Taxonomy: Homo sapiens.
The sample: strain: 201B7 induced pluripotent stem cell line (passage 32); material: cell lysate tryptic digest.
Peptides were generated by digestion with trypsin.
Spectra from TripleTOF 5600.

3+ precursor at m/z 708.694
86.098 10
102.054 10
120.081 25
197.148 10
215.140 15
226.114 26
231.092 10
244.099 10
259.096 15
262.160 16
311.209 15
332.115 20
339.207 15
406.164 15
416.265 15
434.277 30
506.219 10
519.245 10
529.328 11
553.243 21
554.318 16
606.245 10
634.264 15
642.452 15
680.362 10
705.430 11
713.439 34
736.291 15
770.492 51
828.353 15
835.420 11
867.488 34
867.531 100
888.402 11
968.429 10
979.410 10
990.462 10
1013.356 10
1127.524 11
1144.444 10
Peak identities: 86.098 imm L/I, 102.054 a(1), 120.081 imm F, 215.140 a(2), 339.207 int LPGA, 406.164 int FEE, 416.265 y(4), 434.277 y(9)(2+), 519.245 b(4), 770.492 y(8), 867.531 y(9), 979.410 b(8)-H2O
Candidate peptides: {"ELFEEFDSFLPGAIIGIAR": 0.60}